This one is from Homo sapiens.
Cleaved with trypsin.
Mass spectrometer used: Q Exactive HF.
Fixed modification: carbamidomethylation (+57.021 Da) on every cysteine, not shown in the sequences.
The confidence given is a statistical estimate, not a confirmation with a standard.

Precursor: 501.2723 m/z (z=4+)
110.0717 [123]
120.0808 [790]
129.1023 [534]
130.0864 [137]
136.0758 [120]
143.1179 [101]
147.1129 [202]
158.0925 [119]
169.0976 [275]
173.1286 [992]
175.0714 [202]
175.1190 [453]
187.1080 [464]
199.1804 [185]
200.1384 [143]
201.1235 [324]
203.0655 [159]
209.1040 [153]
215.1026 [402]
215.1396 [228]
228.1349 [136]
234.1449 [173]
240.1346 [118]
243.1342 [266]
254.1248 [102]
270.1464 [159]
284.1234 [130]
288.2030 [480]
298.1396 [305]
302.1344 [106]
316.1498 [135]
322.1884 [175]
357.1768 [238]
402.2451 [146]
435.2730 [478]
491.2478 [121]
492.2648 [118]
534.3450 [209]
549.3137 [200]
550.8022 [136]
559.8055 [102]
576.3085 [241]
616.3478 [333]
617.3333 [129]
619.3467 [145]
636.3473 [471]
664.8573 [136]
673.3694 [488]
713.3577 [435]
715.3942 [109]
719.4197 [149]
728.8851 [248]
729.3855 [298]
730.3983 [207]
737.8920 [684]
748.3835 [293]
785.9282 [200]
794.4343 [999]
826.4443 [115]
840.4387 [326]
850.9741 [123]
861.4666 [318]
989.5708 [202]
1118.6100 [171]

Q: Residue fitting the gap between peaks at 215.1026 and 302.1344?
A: The gap is 87.0318, which matches serine (S), residue mass 87.0320.

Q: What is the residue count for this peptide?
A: 17 residues in total.

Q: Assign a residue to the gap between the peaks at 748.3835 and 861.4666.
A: Spacing 113.0831 -> leucine or isoleucine (L/I), residue mass 113.0841.

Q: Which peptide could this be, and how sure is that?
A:
  VDSLLENLEKIEKEQSK, 99%

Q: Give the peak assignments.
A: 147.1129 -> y1; 234.1449 -> y2; 491.2478 -> y4; 619.3467 -> y5; 748.3835 -> y6; 861.4666 -> y7; 989.5708 -> y8; 1118.6100 -> y9; 559.8055 -> y9++; 616.3478 -> y10++; 673.3694 -> y11++; 737.8920 -> y12++; 492.2648 -> y12+++; 794.4343 -> y13++; 850.9741 -> y14++; 215.1026 -> b2; 302.1344 -> b3; 129.1023 -> y1-H2O; 130.0864 -> y1-NH3; 550.8022 -> y9-H2O++; 664.8573 -> y11-NH3++; 728.8851 -> y12-H2O++; 284.1234 -> b3-H2O; 187.1080 -> a2; 298.1396 -> internal DSL-H2O; 316.1498 -> internal DSL; 357.1768 -> internal LEN; 729.3855 -> y12-H2O++ iso1

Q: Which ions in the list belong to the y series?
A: y1, y2, y4, y5, y6, y7, y8, y9, y10, y11, y12, y13 and y14.

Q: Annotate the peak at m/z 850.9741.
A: The ion y14++ gives the peak at m/z 850.9741; it corresponds to the last 14 residues (LLENLEKIEKEQSK), charge 2+.

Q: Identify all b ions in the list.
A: b2 and b3.